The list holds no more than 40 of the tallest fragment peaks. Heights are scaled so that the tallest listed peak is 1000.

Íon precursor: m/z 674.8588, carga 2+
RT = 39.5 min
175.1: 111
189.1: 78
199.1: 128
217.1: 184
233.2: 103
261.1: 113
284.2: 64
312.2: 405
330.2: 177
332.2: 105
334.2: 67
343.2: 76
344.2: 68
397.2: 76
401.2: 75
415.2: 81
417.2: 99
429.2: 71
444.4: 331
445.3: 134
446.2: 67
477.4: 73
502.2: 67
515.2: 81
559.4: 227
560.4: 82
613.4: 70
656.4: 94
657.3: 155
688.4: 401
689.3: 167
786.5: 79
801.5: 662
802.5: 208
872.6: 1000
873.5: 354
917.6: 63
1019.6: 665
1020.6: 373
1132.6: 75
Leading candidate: DTLFALEDGIVR, probability 0.99
PTMs: none | Elemental formula: C60H97N15O20 | Precursor mass error: -0.3 ppm | Cleavages seen: 8 of 11 | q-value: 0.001 | Specificity: one end was not made by the enzyme | Order not shown by the fragments: D1-T2, G9-V11
Identified fragments: y8+ = 872.6; y9+ = 1019.6; y7+ = 801.5; b3-H2O+ = 312.2; y6+ = 688.4; y9+ 13C = 1020.6; y8+ 13C = 873.5; y4+ = 444.4; y5+ = 559.4; y7+ 13C = 802.5; b2+ = 217.1; b3+ = 330.2; y6+ 13C = 689.3; y4+ 13C = 445.3; b2-H2O+ = 199.1; y1+ = 175.1; y5+ 13C = 560.4; a2+ = 189.1; y7++ = 401.2; y10+ = 1132.6; b4+ = 477.4

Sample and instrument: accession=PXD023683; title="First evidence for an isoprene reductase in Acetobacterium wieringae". Sample conditions: organism: enrichment culture (Acetobacterium wieringae and Comamonas sp.); material: cells; medium: H2/bicarbonate minimal medium; treatment: no isoprene; time: 10 days. Peptides were produced with trypsin as the protease. The instrument in this experiment was Orbitrap Fusion Lumos; ions were fragmented by HCD. Fragment tolerance: 0.5 m/z.